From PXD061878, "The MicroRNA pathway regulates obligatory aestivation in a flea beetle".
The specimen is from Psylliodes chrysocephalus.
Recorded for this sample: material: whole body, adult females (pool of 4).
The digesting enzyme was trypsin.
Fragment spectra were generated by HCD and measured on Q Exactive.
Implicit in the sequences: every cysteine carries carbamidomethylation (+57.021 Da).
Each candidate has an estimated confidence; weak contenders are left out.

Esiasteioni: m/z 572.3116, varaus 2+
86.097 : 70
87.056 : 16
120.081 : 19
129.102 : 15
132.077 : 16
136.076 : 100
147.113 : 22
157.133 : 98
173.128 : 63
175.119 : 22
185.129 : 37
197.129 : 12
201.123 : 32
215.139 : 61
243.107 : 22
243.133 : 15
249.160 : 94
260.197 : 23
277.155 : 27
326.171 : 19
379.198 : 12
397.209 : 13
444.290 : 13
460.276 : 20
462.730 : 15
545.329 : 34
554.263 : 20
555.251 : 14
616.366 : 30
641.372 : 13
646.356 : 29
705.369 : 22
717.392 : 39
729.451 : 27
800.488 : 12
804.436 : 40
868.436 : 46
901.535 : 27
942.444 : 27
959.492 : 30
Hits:
  ALNQAWAELK (confidence 99%)
Chemical formula: C52H82N14O15 | Mass error: +0.2 ppm | Explained intensity: 32% | From protein: Spectrin alpha chain (PSYICH_LOCUS6512, A0A9P0G8J2) | Measured neutral mass: 1142.609 Da
Marked peaks: a2+ = 157.133 | imm. L/I = 86.097 | y6+ = 717.392 | b2+ = 185.129 | y8+ = 959.492 | y5+ = 646.356 | y2+ = 260.197 | y1+ = 147.113 | y4+ = 460.276 | imm. N = 87.056 | y1-H2O+ = 129.102
Probable second peptide in the scan: EITALAPSTIK, charge 2, m/z 572.33; its peaks: b2+ = 243.133 | y5+ = 545.329 | y6+ = 616.366 | y7+ = 729.451 | y8+ = 800.488 | y9+ = 901.535